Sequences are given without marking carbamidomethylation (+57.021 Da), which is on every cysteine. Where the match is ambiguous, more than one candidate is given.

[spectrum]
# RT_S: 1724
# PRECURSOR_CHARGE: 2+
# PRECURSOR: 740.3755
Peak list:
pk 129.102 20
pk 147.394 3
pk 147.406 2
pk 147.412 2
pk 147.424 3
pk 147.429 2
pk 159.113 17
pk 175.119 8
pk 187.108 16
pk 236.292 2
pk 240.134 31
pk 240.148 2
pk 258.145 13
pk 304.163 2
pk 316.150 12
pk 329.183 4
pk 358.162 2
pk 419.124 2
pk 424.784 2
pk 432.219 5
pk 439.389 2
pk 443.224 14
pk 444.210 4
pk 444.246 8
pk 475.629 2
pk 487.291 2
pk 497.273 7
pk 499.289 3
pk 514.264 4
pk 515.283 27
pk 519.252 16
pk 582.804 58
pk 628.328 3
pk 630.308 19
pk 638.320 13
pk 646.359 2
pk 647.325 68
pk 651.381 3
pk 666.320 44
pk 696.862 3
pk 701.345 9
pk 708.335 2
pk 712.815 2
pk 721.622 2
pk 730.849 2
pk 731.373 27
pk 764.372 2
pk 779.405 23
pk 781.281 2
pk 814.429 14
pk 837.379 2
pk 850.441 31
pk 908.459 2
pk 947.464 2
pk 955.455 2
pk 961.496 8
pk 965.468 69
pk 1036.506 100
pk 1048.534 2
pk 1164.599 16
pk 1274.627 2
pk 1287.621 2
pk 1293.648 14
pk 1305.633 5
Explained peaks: 1036.506 (y9) | 965.468 (y8) | 647.325 (y11++) | 582.804 (y10++) | 666.320 (y5) | 850.441 (y7) | 240.134 (internal EK-H2O) | 731.373 (precursor-H2O++) | 515.283 (b5) | 779.405 (y6) | 630.308 (b6) | 159.113 (a2) | 187.108 (b2) | 1164.599 (y10) | 519.252 (y4) | 814.429 (b8) | 1293.648 (y11) | 258.145 (internal EK) | 638.320 (y11-H2O++) | 316.150 (b3) | 701.345 (b7) | 961.496 (b9) | 175.119 (y1) | 444.246 (b4) | 497.273 (b5-H2O) | 1305.633 (b12) | 432.219 (y3) | 444.210 (internal EKAD) | 329.183 (internal EKA) | 696.862 (y12++) | 1048.534 (b10) | 304.163 (y2) | 947.464 (y8-H2O) | 487.291 (a5) | 1287.621 (b12-H2O)
Sequences that fit: {"SVEKADAIFSQER": "almost certain, 99%"}
Modifications: none
Theoretical neutral mass: 1478.7365 Da
Share of listed intensity explained: 88%

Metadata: Sample details: run type: standard. Which fragmentation method? HCD. Origin: chemical peptide synthesis.